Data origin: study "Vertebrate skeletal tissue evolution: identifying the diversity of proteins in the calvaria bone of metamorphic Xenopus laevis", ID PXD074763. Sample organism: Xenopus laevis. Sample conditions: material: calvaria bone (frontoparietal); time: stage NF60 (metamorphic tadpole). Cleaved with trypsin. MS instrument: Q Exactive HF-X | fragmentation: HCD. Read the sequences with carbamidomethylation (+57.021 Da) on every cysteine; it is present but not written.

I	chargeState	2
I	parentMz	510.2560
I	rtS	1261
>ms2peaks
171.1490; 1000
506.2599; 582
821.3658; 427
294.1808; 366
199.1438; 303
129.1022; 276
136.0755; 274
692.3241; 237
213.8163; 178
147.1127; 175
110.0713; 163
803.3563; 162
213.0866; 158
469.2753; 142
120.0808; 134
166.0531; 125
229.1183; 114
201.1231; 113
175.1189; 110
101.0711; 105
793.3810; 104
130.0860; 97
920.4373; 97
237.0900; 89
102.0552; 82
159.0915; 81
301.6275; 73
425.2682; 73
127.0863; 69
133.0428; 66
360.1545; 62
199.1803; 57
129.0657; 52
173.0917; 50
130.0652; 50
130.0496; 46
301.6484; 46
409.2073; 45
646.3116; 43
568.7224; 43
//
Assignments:
147.1127 → y1 +K
294.1808 → y2 +F
409.2073 → y3 +D
506.2599 → y4 +P
692.3241 → y6 +GE
821.3658 → y7 +E
920.4373 → y8 +V
199.1438 → b2 +VV
129.1022 → y1-H2O
130.0860 → y1-NH3
803.3563 → y7-H2O
171.1490 → a2
201.1231 → internal VE-CO
213.0866 → internal PD
229.1183 → internal VE
360.1545 → internal PDF
102.0552 → E immonium
120.0808 → F immonium
Peptide call: VVEGEPDFK [99%]
Calculated monoisotopic mass: 1018.4971 Da; Bond coverage: 7 of 8; Precursor neutral mass: 1018.497 Da